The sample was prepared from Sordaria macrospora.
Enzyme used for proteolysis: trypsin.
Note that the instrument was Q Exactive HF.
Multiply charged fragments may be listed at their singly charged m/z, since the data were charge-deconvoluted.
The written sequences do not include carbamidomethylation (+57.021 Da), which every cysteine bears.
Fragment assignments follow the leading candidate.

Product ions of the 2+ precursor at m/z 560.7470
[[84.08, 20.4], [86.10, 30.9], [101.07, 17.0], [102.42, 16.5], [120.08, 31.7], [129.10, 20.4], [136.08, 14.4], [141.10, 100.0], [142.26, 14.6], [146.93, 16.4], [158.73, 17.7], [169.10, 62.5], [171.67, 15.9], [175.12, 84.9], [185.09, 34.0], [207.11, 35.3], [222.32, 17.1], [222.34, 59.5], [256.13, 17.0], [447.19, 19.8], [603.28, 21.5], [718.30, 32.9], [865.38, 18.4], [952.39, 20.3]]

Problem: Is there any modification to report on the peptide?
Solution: The answer is no.

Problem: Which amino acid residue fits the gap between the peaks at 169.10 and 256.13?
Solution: The separation is 87.03, consistent with serine (S) at residue mass 87.03.

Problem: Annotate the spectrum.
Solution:
  141.10 a2
  175.12 y1
  169.10 b2
  185.09 internal-PS
  718.30 y6
  120.08 imm F
  603.28 y5
  952.39 y8
  447.19 internal-PSFD
  865.38 y7
  256.13 b3

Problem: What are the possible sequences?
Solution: APSFDESPDR
Posterior probability: 99%

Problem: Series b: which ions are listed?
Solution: b2 and b3.

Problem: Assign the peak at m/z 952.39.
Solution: m/z 952.39 is y8: the last 8 residues (SFDESPDR), charge 1+.

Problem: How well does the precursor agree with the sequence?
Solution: Expected m/z 560.7489; deviation -3.4 ppm.